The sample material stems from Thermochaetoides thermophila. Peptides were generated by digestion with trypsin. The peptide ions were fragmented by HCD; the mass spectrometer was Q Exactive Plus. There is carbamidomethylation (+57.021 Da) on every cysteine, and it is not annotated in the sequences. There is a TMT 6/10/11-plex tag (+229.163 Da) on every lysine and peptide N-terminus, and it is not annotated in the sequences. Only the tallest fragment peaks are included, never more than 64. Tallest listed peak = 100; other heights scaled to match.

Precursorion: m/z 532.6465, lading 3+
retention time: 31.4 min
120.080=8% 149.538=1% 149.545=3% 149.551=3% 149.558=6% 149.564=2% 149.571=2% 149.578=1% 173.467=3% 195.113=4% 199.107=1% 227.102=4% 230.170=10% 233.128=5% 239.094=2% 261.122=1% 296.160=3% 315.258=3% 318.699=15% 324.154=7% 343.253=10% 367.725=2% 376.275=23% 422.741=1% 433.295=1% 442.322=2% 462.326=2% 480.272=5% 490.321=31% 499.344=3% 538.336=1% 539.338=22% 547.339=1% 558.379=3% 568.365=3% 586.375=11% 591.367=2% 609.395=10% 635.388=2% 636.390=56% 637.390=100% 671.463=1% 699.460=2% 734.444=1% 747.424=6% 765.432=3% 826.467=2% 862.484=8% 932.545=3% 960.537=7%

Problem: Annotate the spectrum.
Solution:
376.275: y1
539.338: y2
636.390: y3
318.699: y3++
765.432: y4
862.484: y5
480.272: y6++
343.253: b1
490.321: b2
637.390: b3
734.444: b4
960.537: b6
747.424: y4-H2O
422.741: y5-H2O++
315.258: a1
462.326: a2
609.395: a3
932.545: a6
195.113: int. PP
199.107: int. PE-CO
227.102: int. PE
233.128: int. PY-CO
261.122: int. PY
324.154: int. PPE
120.080: imm. F
230.170: whole tag

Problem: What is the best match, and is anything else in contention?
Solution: LFFPPEPYK, probability 99%

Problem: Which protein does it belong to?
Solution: N(6)-L-threonylcarbamoyladenine synthase (CTHT_0059790, G0SEV0, Chaetomium thermophilum), residues 280 to 288.